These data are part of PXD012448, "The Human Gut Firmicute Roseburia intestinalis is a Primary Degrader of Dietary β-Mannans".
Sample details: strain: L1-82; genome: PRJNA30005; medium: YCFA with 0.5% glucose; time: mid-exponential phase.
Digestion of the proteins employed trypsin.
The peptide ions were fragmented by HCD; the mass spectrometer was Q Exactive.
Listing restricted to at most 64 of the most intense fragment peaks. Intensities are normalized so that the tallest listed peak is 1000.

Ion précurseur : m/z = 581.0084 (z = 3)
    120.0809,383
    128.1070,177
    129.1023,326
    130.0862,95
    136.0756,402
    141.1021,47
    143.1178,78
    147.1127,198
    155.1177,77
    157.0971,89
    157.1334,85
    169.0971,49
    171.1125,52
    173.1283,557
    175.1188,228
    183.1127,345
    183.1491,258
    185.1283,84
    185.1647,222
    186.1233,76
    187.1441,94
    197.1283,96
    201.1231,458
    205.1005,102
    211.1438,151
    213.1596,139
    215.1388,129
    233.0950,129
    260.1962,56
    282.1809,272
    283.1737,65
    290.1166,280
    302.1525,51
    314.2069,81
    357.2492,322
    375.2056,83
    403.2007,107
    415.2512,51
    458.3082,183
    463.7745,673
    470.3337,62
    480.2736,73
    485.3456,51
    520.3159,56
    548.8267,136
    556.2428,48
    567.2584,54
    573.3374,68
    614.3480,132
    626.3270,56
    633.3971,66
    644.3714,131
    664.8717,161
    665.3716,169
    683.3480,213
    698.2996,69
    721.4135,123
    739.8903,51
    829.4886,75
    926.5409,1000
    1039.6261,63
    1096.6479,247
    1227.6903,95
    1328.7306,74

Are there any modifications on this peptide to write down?
Yes; carbamidomethylation on K10.

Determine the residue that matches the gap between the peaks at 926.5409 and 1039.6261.
Difference 113.0852, in line with leucine or isoleucine (L/I) (residue mass 113.0841).

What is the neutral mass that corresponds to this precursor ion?
First m/z − 1.00728, then × 3: 1740.003 Da.

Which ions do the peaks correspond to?
mz,ion
175.12,y1
458.31,y4
573.34,y5
644.37,y6
829.49,y7
415.25,y7 2+
926.54,y8
463.77,y8 2+
1039.63,y9
520.32,y9 2+
1096.65,y10
548.83,y10 2+
1227.69,y11
614.35,y11 2+
1328.73,y12
664.87,y12 2+
721.41,y13 2+
201.12,b2
183.11,b2-H2O
282.18,b3-H2O
173.13,a2
143.12,internal GL-CO
171.11,internal GL
183.15,internal LP-CO
185.16,internal VL-CO
187.14,internal LT-CO
197.13,internal LT-H2O
205.10,internal TM-CO
211.14,internal LP
213.16,internal VL
215.14,internal LT
233.10,internal TM
290.12,internal TMG
302.15,internal MGL
314.21,internal TVL
403.20,internal LTMG
665.37,y12 2+ isotope

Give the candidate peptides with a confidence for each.
#1 VTVLTMGLPK(+57.02)ADAVLR	90%